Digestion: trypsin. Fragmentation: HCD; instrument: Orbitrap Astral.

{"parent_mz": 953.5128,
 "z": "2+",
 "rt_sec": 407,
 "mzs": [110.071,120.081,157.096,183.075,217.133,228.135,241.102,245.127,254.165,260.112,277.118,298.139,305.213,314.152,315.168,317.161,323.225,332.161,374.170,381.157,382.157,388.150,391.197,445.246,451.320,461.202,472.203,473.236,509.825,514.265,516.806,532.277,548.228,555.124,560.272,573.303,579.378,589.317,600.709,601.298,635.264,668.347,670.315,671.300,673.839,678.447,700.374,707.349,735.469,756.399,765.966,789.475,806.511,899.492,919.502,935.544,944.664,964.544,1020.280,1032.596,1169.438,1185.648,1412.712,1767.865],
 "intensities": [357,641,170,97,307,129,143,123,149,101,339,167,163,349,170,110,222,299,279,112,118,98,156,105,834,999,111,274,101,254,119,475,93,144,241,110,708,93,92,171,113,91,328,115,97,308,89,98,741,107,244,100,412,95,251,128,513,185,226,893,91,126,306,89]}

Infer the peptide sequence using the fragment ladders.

Converting the precursor at m/z 953.5128 (2+) to neutral mass gives 1905.011 Da.

Reading from the C-terminal end, the y series starts at water plus a proton (19.018):
y1 451.320: +432.302 = K(+304.21)
y2 579.378: +128.058 = Q
y3 678.447: +99.069 = V
y4 735.469: +57.022 = G
y5 806.511: +71.042 = A
y6 935.544: +129.033 = E
y7 1032.596: +97.052 = P
Remaining mass between the last y ion and MH+: 873.42 = an open gap

The b ladder begins at 1.007 (a proton) and is read from the N-terminus:
b 332.161: +331.154 = an open gap
b 461.202: +129.041 = E
b 560.272: +99.070 = V

Between the cleavages of b 560.272 and y 1032.596, by the precursor mass: 314.16 = a gap, perhaps Q + W

Together the steps give [gap 331.154]EV[gap 314.16]PEAGVQK[+304.2071], with each open stretch written as its mass.

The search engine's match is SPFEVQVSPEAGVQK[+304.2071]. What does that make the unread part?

Gap 331.154 -> SPF (331.153)
Gap 314.16 -> QVS (314.159)
Peptide mass: 1905.017 Da (calculated).

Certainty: 99%
Peak assignments:
120.081	immonium F
157.096	a2
217.133	int PF-CO
228.135	int VQ
245.127	int PF
277.118	int FE
298.139	int PEA
305.213	cleaved tag
314.152	b3-H2O
315.168	int QVS
332.161	b3
374.170	int PFE
451.320	y1
461.202	b4
473.236	int PFEV
516.806	y7++
532.277	a5
560.272	b5
579.378	y2
601.298	int PFEVQ
670.315	b6-H2O
671.300	b6-NH3
678.447	y3
735.469	y4
789.475	y5-NH3
806.511	y5
935.544	y6
1032.596	y7